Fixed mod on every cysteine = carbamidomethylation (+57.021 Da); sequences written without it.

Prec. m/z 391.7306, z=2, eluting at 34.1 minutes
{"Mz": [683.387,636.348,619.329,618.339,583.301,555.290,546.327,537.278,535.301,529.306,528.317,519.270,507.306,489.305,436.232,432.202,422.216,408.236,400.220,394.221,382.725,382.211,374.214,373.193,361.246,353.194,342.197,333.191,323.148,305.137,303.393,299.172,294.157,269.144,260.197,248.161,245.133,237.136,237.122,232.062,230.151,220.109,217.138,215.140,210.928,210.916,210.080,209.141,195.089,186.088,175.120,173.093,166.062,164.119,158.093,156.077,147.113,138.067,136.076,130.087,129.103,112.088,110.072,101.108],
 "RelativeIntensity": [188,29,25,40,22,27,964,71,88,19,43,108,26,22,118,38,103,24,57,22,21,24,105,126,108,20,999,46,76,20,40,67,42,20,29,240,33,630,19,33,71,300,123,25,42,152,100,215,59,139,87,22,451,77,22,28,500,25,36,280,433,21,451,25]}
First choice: VHGQLTK - 99%
PTMs: none; Formula: C34H59N11O10; Theoretical neutral mass: 781.4446 Da; Mass error: +2.6 ppm; Share of listed intensity explained: 73%; Backbone bonds with an ion: 6 of 6; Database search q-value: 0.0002; From protein: SD01848p (CPT2, Q8MQY1); Residues: 574-580; Measured neutral mass: 781.447 Da; Order not fixed by the main ion series: none
Peak labels:
342.197: y6++
546.327: y5
237.136: b2
147.113: y1
110.072: Imm-H
129.103: y1-H2O
130.087: y1-NH3
248.161: y2
209.141: a2
683.387: y6
186.088: internal GQ
436.232: internal HGQL
361.246: y3
422.216: b4
535.301: b5
323.148: internal HGQ
230.151: y2-H2O
299.172: internal GQL
195.089: internal HG
400.220: internal GQLT
333.191: y6-H2O++
528.317: y5-H2O
294.157: b3
618.339: b6-H2O
636.348: b6
507.306: a5
215.140: internal LT
101.108: Imm-K
158.093: internal GQ-CO
489.305: y4
394.221: a4
382.725: precursor-H2O++

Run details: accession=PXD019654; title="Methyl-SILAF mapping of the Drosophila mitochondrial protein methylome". The analysed material came from Drosophila melanogaster. Proteolysis was carried out with trypsin. Fragmentation | HCD.